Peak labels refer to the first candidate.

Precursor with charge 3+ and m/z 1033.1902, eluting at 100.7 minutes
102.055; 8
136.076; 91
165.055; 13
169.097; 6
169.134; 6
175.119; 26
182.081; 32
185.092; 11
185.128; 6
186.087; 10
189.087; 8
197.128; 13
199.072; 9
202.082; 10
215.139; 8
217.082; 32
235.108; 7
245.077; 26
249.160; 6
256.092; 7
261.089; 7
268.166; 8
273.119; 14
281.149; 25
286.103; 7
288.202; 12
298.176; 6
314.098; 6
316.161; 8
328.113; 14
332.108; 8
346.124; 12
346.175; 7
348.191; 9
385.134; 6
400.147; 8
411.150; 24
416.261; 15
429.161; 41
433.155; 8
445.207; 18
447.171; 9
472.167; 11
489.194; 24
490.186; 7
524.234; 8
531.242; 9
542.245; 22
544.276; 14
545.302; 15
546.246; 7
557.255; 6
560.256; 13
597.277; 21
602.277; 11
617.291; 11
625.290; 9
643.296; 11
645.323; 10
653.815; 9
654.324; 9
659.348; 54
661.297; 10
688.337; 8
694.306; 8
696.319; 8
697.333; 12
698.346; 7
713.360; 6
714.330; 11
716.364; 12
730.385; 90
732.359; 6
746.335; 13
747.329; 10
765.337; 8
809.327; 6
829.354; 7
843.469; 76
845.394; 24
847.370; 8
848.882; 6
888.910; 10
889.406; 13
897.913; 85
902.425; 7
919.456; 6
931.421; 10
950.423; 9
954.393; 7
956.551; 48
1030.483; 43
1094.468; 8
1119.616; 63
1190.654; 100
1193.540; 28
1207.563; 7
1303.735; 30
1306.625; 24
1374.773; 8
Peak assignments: 175.119 y1; 288.202 y2; 416.261 y3; 545.302 y4; 659.348 y5; 730.385 y6; 843.469 y7; 956.551 y8; 1119.616 y9; 1190.654 y10; 1303.735 y11; 1374.773 y12; 197.128 b2; 268.166 b3; 544.276 b5; 645.323 b6; 716.364 b7; 845.394 b8; 902.425 b9; 1030.483 b10; 1193.540 b11; 1306.625 b12; 713.360 y6-NH3; 698.346 b7-H2O; 169.134 a2; 169.097 internal PA; 185.128 internal AI; 186.087 internal GQ; 189.087 internal SE-CO; 199.072 internal SE-H2O; 202.082 internal SN; 217.082 internal SE; 235.108 internal AY; 273.119 internal SNA; 348.191 internal IAY; 445.207 internal PAFE; 617.291 internal PAFETA; 102.055 immonium E; 136.076 immonium Y
Proposed peptide: VPAFETAEGQYLSESNAIAYLLANEQLR, probability 98%
Calculated monoisotopic mass: 3096.5404 Da
Explained intensity: 57%
Bond coverage: 22 of 27
Protein match: Elongation factor 1-gamma (eEF1gamma, Q9NJH0)
Residues: 55-82
Protein's organism: Drosophila melanogaster
Neutral mass: 3096.549 Da

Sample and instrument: In terms of species, the sample is from Drosophila melanogaster. The proteins had been digested by trypsin. Note that the data were acquired on Q Exactive with HCD fragmentation.